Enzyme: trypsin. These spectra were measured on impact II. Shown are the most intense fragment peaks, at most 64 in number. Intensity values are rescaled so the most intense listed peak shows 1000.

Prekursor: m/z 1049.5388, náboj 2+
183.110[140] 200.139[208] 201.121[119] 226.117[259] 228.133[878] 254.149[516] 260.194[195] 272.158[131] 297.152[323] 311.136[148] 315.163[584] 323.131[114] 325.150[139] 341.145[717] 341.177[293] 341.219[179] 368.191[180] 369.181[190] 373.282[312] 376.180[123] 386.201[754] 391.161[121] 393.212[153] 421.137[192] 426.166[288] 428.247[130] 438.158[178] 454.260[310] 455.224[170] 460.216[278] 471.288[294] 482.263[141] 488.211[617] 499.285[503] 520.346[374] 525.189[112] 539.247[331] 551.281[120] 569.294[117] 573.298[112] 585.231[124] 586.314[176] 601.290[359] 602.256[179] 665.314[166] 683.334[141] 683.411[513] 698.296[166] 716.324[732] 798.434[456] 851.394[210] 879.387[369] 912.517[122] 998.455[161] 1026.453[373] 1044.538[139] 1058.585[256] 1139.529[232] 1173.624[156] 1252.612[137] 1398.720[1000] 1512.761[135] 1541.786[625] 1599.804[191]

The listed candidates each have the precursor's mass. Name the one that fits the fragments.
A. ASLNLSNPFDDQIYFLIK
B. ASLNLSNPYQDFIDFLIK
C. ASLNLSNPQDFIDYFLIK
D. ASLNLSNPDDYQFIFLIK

C, i.e. ASLNLSNPQDFIDYFLIK. The matched b and y ions number 11 for A, 10 for B, 14 for C and 10 for D.

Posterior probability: 99%
Peak labels: 254.149 is b3-H2O, 260.194 is y2, 272.158 is b3, 297.152 is internal-SLN-H2O, 315.163 is internal-SLN, 341.145 is internal-PQD, 341.219 is internal-LNL, 368.191 is b4-H2O, 373.282 is y3, 386.201 is b4, 391.161 is internal-QDF, 426.166 is internal-DYF, 428.247 is internal-SLNL, 471.288 is a5, 482.263 is b5-NH3, 488.211 is internal-PQDF, 499.285 is b5, 520.346 is y4, 539.247 is internal-FIDY, 569.294 is b6-NH3, 586.314 is b6, 601.290 is internal-PQDFI, 683.334 is b7-NH3, 683.411 is y5, 716.324 is internal-PQDFID, 798.434 is y6, 1058.585 is y8, 1173.624 is y9, 1398.720 is y11, 1512.761 is y12, 1599.804 is y13